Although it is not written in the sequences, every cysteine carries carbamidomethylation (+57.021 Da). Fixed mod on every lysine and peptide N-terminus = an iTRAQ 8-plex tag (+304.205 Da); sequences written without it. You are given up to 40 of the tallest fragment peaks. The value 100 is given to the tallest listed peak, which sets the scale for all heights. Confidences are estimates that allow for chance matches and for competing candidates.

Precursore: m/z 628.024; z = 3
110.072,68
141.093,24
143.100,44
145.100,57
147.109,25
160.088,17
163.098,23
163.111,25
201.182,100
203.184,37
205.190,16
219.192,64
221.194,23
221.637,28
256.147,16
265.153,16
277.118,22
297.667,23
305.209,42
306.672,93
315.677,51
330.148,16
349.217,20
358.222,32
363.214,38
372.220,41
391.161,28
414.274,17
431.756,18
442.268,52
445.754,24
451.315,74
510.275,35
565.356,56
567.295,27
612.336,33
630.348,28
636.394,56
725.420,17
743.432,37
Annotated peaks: imm H (110.072), b1++ (221.637), b2-H2O++ (256.147), b2++ (265.153), internal FE (277.118), whole tag (305.209), b3-H2O++ (306.672), b3++ (315.677), b4-H2O++ (363.214), b4++ (372.220), internal FEN (391.161), a1 (414.274), b1 (442.268), b5++ (445.754), y1 (451.315), b6++ (510.275), y2 (565.356), b7++ (567.295), b3-H2O (612.336), b3 (630.348), y3 (636.394), b4-H2O (725.420), b4 (743.432)
Sequences that fit:
* HSTIFENLANK - 99%
PTMs: only the fixed ones; Molecular formula: C70[13C]14H136N22[15N]2O24; Explained intensity: 61%; Bonds covered: 10 of 10; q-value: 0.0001; Protein's organism: Homo sapiens; Precursor neutral mass: 1881.050 Da

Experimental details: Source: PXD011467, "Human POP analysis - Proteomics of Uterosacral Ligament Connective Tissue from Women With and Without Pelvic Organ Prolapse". The sample analysed here came from Homo sapiens. Experimental condition: material: uterosacral ligament connective tissue. Digestion enzyme: trypsin. Spectra were acquired on Q Exactive.